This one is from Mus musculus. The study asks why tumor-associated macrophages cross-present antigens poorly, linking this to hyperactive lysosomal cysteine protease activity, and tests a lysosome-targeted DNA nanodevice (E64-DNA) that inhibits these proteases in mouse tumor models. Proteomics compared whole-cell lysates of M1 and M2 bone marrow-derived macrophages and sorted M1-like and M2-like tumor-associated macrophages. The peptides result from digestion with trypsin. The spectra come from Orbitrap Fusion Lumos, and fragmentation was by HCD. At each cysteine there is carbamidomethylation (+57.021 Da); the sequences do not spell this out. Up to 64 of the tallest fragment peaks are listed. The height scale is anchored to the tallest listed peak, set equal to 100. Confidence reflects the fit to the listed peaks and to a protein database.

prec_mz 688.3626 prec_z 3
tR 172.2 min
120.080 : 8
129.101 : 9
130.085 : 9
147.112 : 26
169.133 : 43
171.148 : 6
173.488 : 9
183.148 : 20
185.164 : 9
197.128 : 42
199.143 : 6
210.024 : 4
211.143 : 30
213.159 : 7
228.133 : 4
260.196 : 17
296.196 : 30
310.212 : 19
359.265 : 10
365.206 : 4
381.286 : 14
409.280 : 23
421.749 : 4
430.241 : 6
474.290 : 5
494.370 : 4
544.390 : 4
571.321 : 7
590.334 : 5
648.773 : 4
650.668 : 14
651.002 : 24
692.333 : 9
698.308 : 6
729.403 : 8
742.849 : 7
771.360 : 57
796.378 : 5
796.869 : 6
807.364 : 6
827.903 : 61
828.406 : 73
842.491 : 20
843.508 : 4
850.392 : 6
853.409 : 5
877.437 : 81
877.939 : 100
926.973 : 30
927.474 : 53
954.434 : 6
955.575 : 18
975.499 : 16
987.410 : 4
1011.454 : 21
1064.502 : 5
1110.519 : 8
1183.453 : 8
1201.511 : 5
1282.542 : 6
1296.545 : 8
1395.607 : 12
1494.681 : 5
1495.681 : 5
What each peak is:
877.94 → y16^2+i
877.44 → y16^2
828.41 → y15^2+i
827.90 → y15^2
771.36 → y14^2
927.47 → y17^2+i
296.20 → PVV internal
926.97 → y17^2
211.14 → b2
147.11 → y1
651.00 → y18^3+i
409.28 → b4
183.15 → a2
310.21 → b3
260.20 → y2
975.50 → y18^2
650.67 → y18^3
381.29 → a4
359.27 → y3
129.10 → y1-18
130.09 → y1-17
742.85 → y13^2
850.39 → y7
474.29 → y4
1201.51 → y10
987.41 → y8
228.13 → IGG internal
Sequences that fit:
  LPVVIGGLLDVDCSEDVIK with a sodium ion in place of a proton (+21.982 Da); the site is not settled, probability 90%
Precursor neutral mass: 2062.066 Da